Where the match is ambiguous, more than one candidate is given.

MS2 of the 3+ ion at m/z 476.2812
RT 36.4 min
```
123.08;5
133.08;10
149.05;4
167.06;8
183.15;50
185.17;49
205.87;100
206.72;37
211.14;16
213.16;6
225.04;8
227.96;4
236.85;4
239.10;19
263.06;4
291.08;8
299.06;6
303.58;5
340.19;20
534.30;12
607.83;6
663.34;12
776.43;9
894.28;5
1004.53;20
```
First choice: VIPIEVLESSRGK (high)
Modifications: none; Molecular formula: C63H111N17O20; Calculated mass: 1425.8191 Da; Precursor error: +1.8 ppm; Intensity explained: 32%; Cleavages seen: 5 of 12; Neutral mass: 1425.822 Da; Residues whose order the peaks leave open: V1-I2, P3-I4, E5-V6, S9-K13
Annotation:
```
123.08;5 ?
133.08;10 ?
149.05;4 ?
167.06;8 ?
183.15;50 ?
185.17;49 a2+
205.87;100 ?
206.72;37 ?
211.14;16 ?
213.16;6 b2+
225.04;8 ?
227.96;4 ?
236.85;4 ?
239.10;19 ?
263.06;4 ?
291.08;8 ?
299.06;6 ?
303.58;5 ?
340.19;20 PIE internal
534.30;12 y5+
607.83;6 y11++
663.34;12 y6+
776.43;9 y7+
894.28;5 ?
1004.53;20 y9+
```

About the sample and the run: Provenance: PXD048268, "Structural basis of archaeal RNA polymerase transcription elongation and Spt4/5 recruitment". The sample under study is from Pyrococcus furiosus. Sample conditions: strain: HisOnly; material: His-tag affinity eluate from cell lysate; genotype: plasmid expressing 6xHis-tag only; treatment: pulldown bait: His-tag only (control); time: 12 hours growth; medium: half-strength SME with yeast extract, peptone, pyruvate; setting: 95 °C, anaerobic. The proteins underwent trypsin digestion. MS used: Q Exactive HF.